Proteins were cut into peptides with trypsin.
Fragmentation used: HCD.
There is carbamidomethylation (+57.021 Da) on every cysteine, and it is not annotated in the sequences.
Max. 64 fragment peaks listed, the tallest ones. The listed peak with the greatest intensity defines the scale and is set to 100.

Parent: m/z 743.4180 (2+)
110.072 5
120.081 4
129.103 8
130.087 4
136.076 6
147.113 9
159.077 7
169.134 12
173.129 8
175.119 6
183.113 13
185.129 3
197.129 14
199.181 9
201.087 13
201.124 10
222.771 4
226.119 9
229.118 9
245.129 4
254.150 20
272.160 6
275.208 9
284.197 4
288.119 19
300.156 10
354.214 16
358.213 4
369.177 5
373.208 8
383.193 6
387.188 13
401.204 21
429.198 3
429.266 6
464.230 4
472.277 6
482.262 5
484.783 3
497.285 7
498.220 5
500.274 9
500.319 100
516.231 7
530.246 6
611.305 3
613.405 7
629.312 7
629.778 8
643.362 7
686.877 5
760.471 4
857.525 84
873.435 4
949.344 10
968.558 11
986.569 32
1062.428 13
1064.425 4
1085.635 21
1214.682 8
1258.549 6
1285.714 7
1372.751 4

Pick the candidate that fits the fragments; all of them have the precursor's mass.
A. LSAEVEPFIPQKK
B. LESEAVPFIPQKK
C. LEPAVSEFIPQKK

The answer is A, LSAEVEPFIPQKK. Matched b and y ions: 20 for A, 12 for B and 8 for C.

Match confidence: confident, 99%
What each peak is:
immonium F	120.081
y1-H2O	129.103
y1-NH3	130.087
y1	147.113
int. SA	159.077
a2	173.129
b2-H2O	183.113
int. AE	201.087
b2	201.124
int. PQ	226.119
int. EV	229.118
int. PF	245.129
b3-H2O	254.150
b3	272.160
y2	275.208
int. SAE	288.119
int. AEV	300.156
int. PQK	354.214
int. PFI	358.213
a4	373.208
b4-H2O	383.193
int. SAEV	387.188
b4	401.204
int. AEVE	429.198
y7²⁺	429.266
a5	472.277
b5-H2O	482.262
y8-H2O²⁺	484.783
b5	500.274
y4	500.319
b6-H2O	611.305
y5	613.405
b6	629.312
y11²⁺	643.362
y12²⁺	686.877
y6	760.471
y7	857.525
b8	873.435
y8-H2O	968.558
y8	986.569
y9	1085.635
y10	1214.682
y11	1285.714
y12	1372.751